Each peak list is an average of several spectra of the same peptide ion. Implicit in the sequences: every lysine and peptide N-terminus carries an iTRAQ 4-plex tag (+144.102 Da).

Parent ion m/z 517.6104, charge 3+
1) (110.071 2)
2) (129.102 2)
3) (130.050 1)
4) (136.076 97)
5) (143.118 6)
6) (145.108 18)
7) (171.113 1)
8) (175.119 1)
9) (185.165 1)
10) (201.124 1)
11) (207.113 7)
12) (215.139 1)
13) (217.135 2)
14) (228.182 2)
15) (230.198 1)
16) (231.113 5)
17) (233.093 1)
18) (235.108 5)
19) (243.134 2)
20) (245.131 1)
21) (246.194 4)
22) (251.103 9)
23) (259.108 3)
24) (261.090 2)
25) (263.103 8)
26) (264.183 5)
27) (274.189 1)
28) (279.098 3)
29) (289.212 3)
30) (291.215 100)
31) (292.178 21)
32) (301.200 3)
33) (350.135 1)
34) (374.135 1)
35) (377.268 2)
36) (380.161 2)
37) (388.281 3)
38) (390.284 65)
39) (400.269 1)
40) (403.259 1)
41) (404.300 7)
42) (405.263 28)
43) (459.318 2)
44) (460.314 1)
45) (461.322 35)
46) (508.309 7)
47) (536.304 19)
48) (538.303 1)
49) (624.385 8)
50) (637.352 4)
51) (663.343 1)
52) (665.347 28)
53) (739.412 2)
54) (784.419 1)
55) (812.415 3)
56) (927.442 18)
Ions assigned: y1 +K at 291.22, y2 +V at 390.28, y3 +A at 461.32, y4 +Y at 624.39, y5 +D at 739.41, b1 +F at 292.18, b2 +L at 405.26, b3 +M at 536.30, b4 +E at 665.35, b5 +F at 812.42, b6 +D at 927.44, y1-NH3 at 274.19, a1 at 264.18, a2 at 377.27, a3 at 508.31, a4 at 637.35, a5 at 784.42, AV-CO internal at 143.12, AV internal at 171.11, YA-CO internal at 207.11, LM-CO internal at 217.14, ME-CO internal at 233.09, YA internal at 235.11, LM internal at 245.13, DY-CO internal at 251.10, ME internal at 261.09, FD internal at 263.10, DY internal at 279.10, DYA internal at 350.14, immonium Y at 136.08, cleaved tag at 145.11
Sequence: FLMEFDYAVK
Est. probability: 99%
Mods: only the fixed ones | Calculated monoisotopic mass: 1549.8094 Da | Order not fixed by the main ion series: none

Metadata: Species: Plasmodium falciparum. Fragmented using HCD.